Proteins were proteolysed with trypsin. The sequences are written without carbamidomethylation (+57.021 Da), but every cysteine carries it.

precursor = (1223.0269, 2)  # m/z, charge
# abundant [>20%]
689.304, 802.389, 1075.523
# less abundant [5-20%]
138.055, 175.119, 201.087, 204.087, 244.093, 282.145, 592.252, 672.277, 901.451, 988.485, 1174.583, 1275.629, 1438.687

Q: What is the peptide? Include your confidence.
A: EAVQDSCGCYTVSSVLPGCAER (prob. 0.99)

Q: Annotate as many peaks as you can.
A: y1 = 175.119, b2 = 201.087, int. QD = 244.093, b3-H2O = 282.145, y5 = 592.252, y6-NH3 = 672.277, y6 = 689.304, y7 = 802.389, y8 = 901.451, y9 = 988.485, y10 = 1075.523, y11 = 1174.583, y12 = 1275.629, y13 = 1438.687

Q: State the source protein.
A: Immunoglobulin heavy constant epsilon (ENSRNOG00000063638, A0A8I5ZMX9), residues 165 to 186; number of other genes with the same peptide: 2.

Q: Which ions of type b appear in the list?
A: b2.

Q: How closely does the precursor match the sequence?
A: The theoretical m/z is 1223.0276, which gives an error of -0.6 ppm.